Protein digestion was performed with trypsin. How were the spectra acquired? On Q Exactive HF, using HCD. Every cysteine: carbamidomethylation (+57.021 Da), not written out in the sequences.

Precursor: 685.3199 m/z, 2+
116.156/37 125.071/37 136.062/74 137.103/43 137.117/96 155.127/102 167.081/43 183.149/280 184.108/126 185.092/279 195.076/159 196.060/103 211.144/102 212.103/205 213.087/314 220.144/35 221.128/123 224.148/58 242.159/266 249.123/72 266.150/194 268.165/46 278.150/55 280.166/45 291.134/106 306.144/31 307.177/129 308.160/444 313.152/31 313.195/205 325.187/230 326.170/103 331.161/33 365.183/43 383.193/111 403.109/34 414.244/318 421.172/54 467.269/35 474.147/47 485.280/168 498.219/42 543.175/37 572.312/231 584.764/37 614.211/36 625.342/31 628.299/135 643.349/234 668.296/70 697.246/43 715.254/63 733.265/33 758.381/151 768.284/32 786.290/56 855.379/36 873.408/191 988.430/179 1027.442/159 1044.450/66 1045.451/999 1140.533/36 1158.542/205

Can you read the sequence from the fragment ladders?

Precursor neutral mass is 1368.625 Da (m/z 685.3199, charge state 2+).

Reading from the C-terminal end, the y series starts at water plus a proton (19.018):
y1 155.127: +136.109 = K(+8.01)
y2 242.159: +87.032 = S
y3 313.195: +71.036 = A
y4 414.244: +101.049 = T
y5 485.280: +71.036 = A
y6 572.312: +87.032 = S
y7 643.349: +71.037 = A
y8 758.381: +115.032 = D
y9 873.408: +115.027 = D
y10 988.430: +115.022 = D
y11 1045.451: +57.021 = G
y12 1158.542: +113.091 = L/I
Final y -> MH+: 211.09 = possibly N + P (order not shown)

b series, N-terminal end first, starting from the mass of a proton (1.007):
b2 212.103: +211.096 = possibly N + P (order not shown)
b3 325.187: +113.084 = L/I

Reading, N- to C-terminus: <gap 211.096>LGDDDASATASK[Label:13C(6)15N(2)] (unresolved stretches are given as masses). Mass does not tell L from I, so L stands for either.

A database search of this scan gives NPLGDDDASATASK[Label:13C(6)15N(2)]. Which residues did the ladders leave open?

211.096: NP, 211.096 by calculation
Its calculated mass is 1368.625 Da, and the precursor gives 1368.625.

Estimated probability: 99%
Peaks accounted for: y1-H2O at 137.117 | y1 at 155.127 | int PL-CO at 183.149 | a2 at 184.108 | b2-NH3 at 195.076 | int PL at 211.144 | b2 at 212.103 | y2-H2O at 224.148 | y2 at 242.159 | int PLG at 268.165 | b3-H2O at 307.177 | b3-NH3 at 308.160 | y3 at 313.195 | b3 at 325.187 | int ASAT at 331.161 | b4-NH3 at 365.183 | int PLGD at 383.193 | int GDDD at 403.109 | y4 at 414.244 | y5-H2O at 467.269 | y5 at 485.280 | int PLGDD at 498.219 | y6 at 572.312 | y7-H2O at 625.342 | y13++ at 628.299 | y7 at 643.349 | y8 at 758.381 | y9 at 873.408 | y10 at 988.430 | y11-H2O at 1027.442 | y11 at 1045.451 | y12-H2O at 1140.533 | y12 at 1158.542